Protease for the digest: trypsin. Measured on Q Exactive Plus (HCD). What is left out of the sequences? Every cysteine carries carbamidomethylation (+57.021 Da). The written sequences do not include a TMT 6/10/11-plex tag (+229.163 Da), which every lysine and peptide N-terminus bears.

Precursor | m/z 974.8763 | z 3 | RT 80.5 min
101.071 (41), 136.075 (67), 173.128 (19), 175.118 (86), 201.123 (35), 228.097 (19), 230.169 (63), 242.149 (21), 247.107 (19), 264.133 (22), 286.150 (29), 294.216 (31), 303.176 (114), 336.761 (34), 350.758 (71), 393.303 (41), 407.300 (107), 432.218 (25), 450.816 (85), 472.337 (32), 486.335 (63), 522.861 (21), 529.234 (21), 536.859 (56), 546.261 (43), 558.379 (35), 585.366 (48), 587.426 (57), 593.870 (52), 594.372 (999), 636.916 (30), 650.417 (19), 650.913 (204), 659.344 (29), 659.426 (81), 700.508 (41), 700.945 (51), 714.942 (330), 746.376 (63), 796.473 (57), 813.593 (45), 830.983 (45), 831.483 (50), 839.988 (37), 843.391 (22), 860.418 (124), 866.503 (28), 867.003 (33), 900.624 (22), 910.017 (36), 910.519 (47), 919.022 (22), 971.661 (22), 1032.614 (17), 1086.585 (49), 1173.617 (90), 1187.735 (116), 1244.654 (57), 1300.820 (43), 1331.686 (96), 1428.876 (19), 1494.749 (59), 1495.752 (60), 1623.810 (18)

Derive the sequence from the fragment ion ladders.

Since the precursor at m/z 974.8763 has charge 3+, its neutral mass is 2921.607 Da.

y ladder (C-terminus first), start = water + proton (19.018):
y1 175.118: +156.100 = R
y2 303.176: +128.058 = Q
y3 432.218: +129.042 = E
y4 546.261: +114.043 = N
y5 659.344: +113.083 = L/I
y6 746.376: +87.032 = S
y7 860.418: +114.042 = N
y9 1086.585: +226.167 = maybe L/I + L/I
y10 1173.617: +87.032 = S
y11 1244.654: +71.037 = A
y12 1331.686: +87.032 = S
y13 1494.749: +163.063 = Y
From the final y ion to the full peptide (MH+): 1427.87 = a gap, not read here

Here is the b series, read from the N-terminus and starting from a proton (1.007):
b1 587.426: +586.419 = K(+229.16) with the terminal +229.16
b2 700.508: +113.082 = L/I
b3 813.593: +113.085 = L/I
b4 900.624: +87.031 = S
b5 971.661: +71.037 = A
b7 1187.735: +216.074 = a gap that could be D + T, or E + S
b8 1300.820: +113.085 = L/I
b9 1428.876: +128.056 = Q

Together the steps give KLLSA(216.074 Da)LQYSAS(226.167 Da)NSLNEQR, with each open stretch written as its mass. Mass does not tell L from I, so L stands for either.

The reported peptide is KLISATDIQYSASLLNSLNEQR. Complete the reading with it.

216.074 = TD (calculated 216.075)
226.167 = LL (calculated 226.168)
Total: 2921.623 Da calculated, 2921.607 Da from the precursor.

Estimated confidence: 99%
Annotated peaks:
ion	m/z
immonium Q	101.071
immonium Y	136.075
int. IS-CO	173.128
y1	175.118
int. IS	201.123
cleaved tag	230.169
int. IQ	242.149
y2-NH3	286.150
b1++	294.216
y2	303.176
b2++	350.758
b3++	407.300
y3	432.218
b4++	450.816
b5++	486.335
y4-NH3	529.234
b6++	536.859
y4	546.261
b7-H2O++	585.366
b1	587.426
b7++	594.372
b8++	650.913
y5	659.344
b2	700.508
b9++	714.942
y6	746.376
b10++	796.473
b3	813.593
b11-H2O++	830.983
b11-NH3++	831.483
b11++	839.988
y7-NH3	843.391
y7	860.418
b12-H2O++	866.503
b12-NH3++	867.003
b4	900.624
b13-H2O++	910.017
b13-NH3++	910.519
b13++	919.022
b5	971.661
y9	1086.585
y10	1173.617
b7	1187.735
y11	1244.654
b8	1300.820
y12	1331.686
b9	1428.876
y13	1494.749
y13 isotope	1495.752